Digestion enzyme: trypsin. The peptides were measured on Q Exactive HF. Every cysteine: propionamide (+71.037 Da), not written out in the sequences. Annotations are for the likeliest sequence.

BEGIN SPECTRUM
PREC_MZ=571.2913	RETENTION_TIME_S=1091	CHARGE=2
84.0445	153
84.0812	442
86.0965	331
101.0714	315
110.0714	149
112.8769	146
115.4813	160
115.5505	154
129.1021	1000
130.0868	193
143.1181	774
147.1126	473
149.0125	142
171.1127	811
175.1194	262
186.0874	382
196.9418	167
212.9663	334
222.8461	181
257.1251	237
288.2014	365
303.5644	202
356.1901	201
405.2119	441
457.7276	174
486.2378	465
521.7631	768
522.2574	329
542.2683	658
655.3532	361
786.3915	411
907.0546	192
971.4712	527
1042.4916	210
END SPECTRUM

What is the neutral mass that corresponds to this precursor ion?
By the relation M = (m/z − 1.00728) × 2, M is 1140.568 Da.

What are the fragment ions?
129.1021 (y1-H2O+), 171.1127 (b2+), 143.1181 (a2+), 521.7631 (y11++), 542.2683 (y6+), 971.4712 (y10+), 147.1126 (y1+), 486.2378 (y10++), 84.0812 (imm K-NH3), 405.2119 (y5+), 786.3915 (y8+), 186.0874 (GQ internal), 655.3532 (y7+), 86.0965 (imm L/I), 101.0714 (imm Q), 257.1251 (AGQ internal), 1042.4916 (y11+), 356.1901 (b4+), 130.0868 (y1-NH3+), 457.7276 (y9++), 84.0445 (imm Q-NH3), 110.0714 (imm H)

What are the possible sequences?
VAGQMLHGGGSK
How sure: 99%

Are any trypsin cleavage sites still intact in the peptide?
The peptide contains none.

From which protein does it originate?
Carnitine O-acetyltransferase (CRAT, Q08DN5), residues 304 to 315.

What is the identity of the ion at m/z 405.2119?
m/z 405.2119 represents y5+, namely the last 5 residues (GGGSK), charge 1+.

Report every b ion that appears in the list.
b2 and b4.